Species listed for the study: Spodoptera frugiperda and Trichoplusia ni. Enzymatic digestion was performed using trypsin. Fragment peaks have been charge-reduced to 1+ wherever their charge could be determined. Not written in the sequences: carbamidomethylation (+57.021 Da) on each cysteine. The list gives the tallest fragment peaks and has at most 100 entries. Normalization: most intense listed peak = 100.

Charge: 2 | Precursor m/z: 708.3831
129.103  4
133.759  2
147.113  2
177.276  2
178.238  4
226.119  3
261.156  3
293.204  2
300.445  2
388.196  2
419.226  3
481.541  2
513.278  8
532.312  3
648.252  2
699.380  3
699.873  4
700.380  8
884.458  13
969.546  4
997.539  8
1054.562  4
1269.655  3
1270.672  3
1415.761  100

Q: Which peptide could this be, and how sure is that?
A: RLQDVSGQLGTNK
Estimated confidence: very high
Not ruled out: none found

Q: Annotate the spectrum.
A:
147.113,y1 +K
261.156,y2 +N
419.226,y4 +GT
532.312,y5 +L
513.278,b4
699.380,b6 +VS
884.458,b8 +GQ
997.539,b9 +L
1054.562,b10 +G
1269.655,b12 +TN
129.103,y1-18
969.546,a9
699.873,prec-17^2
1415.761,prec

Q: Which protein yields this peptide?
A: Bromodomain-containing protein 3 isoform X1 (LOC118262292, A0A9R0EEM2, Spodoptera frugiperda), residues 740 to 752 (shared; other genes: 3).

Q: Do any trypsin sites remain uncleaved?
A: 1; cleavage was missed after R1.